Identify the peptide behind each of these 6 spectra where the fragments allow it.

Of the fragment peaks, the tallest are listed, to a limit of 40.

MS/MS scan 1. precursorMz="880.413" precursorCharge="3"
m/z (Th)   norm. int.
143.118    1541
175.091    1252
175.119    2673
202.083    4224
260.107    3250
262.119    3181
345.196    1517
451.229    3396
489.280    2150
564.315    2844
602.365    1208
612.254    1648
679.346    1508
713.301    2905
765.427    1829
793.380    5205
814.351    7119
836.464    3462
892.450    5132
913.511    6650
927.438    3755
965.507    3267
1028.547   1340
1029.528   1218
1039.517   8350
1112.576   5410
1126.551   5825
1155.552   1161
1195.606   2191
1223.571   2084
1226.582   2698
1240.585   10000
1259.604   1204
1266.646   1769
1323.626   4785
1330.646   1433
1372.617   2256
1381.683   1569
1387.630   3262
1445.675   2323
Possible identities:
1. SSVSSATFLESC(+57.02)GVADLITTC(+57.02)YGGR selected as M+1 - 90%
Mods: carbamidomethylation on C12 and carbamidomethylation on C21 | Theoretical neutral mass: 2637.2051 Da | Bond coverage: 7 of 24 | Source protein: Glycerol-3-phosphate dehydrogenase [NAD(+)] (gpd1c, Q7T3H5)
Peak annotations:
- y1, 175.119
- y5, 612.254
- y6, 713.301
- y7, 814.351
- y8, 927.438
- y10, 1155.552
- y23-H2O 2+, 1223.571
- y11, 1226.582

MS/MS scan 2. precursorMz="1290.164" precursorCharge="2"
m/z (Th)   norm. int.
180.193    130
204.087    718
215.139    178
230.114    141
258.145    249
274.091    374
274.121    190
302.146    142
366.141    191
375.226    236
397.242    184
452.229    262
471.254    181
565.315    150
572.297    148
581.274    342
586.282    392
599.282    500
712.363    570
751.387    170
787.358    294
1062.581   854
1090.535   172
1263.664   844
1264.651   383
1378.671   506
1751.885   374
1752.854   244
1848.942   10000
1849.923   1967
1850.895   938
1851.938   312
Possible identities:
1. LTLSWEPPYIDGGSPITNYVVEK selected as M+1 - 90%
Mods: none | Theoretical neutral mass: 2577.3003 Da | Bond coverage: 8 of 22 | Source protein: Titin isoform X1 (ttn.2, A0AC58GHF7)
Peak annotations:
- b2, 215.139
- y2-H2O, 258.145
- y3, 375.226
- b4-H2O, 397.242
- b6-H2O, 712.363
- y6, 751.387
- y9, 1062.581
- y12, 1263.664
- y13, 1378.671
- y16, 1751.885
- y17, 1848.942

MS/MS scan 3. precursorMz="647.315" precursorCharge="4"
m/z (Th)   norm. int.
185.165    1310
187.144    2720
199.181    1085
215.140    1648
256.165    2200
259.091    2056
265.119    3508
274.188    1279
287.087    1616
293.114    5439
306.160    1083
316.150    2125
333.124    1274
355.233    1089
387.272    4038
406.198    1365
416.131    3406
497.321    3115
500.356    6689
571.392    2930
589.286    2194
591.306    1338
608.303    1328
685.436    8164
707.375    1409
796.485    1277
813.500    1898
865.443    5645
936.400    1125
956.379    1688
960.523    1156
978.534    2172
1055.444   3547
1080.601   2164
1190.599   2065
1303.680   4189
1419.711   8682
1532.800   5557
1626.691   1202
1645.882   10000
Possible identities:
1. QNC(+57.02)DQFEK(+57.02)LGEYGFQNALIVR - 20%
2. (+57.02)-QNC(+57.02)DQFEKLGEYGFQNALIVR - 10%
The site of the modification is ambiguous.
Peak annotations, assuming the first:
- y2, 274.188
- y3, 387.272
- y4, 500.356
- y5, 571.392
- y6, 685.436
- y7, 813.500
- b13, 1626.691

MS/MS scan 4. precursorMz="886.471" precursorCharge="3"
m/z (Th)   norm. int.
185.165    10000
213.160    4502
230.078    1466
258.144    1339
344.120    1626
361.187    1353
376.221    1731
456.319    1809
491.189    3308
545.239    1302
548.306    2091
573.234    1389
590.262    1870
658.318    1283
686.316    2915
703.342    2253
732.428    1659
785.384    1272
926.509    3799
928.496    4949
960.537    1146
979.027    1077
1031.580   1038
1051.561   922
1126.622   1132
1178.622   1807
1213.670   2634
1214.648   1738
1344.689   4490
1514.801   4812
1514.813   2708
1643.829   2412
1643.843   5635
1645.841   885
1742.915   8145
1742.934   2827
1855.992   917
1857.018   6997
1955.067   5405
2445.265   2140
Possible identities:
1. VINDNFVIVEGLMSTVH(+57.02)AITATQK - 90%
Mods: carbamidomethylation on H17 | Theoretical neutral mass: 2656.3894 Da | Bond coverage: 13 of 23 | Source protein: Glyceraldehyde-3-phosphate dehydrogenase (gapdh, Q5XJ10)
Peak annotations:
- a2, 185.165
- b2, 213.160
- internal-ND, 230.078
- y2-NH3, 258.144
- internal-NDN, 344.120
- internal-NFV, 361.187
- y3, 376.221
- internal-NDNF, 491.189
- y5, 548.306
- b6-NH3, 686.316
- b6, 703.342
- y7, 732.428
- b7-NH3, 785.384
- y8, 926.509
- y17 2+, 928.496
- y19 2+, 1051.561
- y10, 1126.622
- y12, 1344.689
- y14, 1514.801
- y15, 1643.843
- y16, 1742.915
- y17, 1855.992
- y18, 1955.067
- y22, 2445.265

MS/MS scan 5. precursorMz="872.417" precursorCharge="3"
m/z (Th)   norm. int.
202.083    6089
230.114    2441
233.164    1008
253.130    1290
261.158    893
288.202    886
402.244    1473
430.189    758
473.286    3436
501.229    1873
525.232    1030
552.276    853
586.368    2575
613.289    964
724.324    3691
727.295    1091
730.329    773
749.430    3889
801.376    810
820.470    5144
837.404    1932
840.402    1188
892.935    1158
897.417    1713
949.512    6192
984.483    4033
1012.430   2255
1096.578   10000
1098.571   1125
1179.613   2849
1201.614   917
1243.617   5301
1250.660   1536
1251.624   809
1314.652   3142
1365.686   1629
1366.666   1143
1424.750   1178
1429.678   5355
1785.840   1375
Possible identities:
1. LFEYGGYPPESNYLFLGDYVDR selected as M+1 - 85%
Mods: none | Theoretical neutral mass: 2613.2064 Da | Bond coverage: 6 of 21
Peak annotations:
- a2, 233.164
- b2, 261.158
- y4, 552.276
- y6, 724.324
- y7, 837.404
- y15 2+, 892.935
- y8, 984.483
- y10-NH3, 1243.617

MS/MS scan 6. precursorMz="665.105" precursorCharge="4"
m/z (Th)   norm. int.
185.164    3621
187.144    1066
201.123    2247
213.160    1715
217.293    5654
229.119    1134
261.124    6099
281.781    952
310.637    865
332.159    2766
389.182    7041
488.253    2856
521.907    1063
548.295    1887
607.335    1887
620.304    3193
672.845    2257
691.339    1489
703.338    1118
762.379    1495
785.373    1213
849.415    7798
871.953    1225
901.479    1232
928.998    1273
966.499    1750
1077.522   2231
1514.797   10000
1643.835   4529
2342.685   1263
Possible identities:
1. VINDNFVIVEGLMSTVH(+57.02)AITATQK - 35%
Peak annotations:
- a2, 185.164
- b2, 213.160
- internal-LMS, 332.159
- internal-GLMS, 389.182
- y5, 548.295
- y11 2+, 607.335
- y12 2+, 672.845
- b6, 703.338
- b7-NH3, 785.373
- y16 2+, 871.953
- y14, 1514.797
- y15, 1643.835

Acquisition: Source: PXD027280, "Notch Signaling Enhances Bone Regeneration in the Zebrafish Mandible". Organism of origin: Danio rerio. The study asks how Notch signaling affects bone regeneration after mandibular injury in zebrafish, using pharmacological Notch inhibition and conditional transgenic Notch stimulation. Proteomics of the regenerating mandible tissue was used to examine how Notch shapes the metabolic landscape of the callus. The enzyme used for digestion was trypsin. Instrument used: Q Exactive HF. These are deconvoluted peaks, so an ion of higher charge, the precursor included, can appear at its 1+ m/z.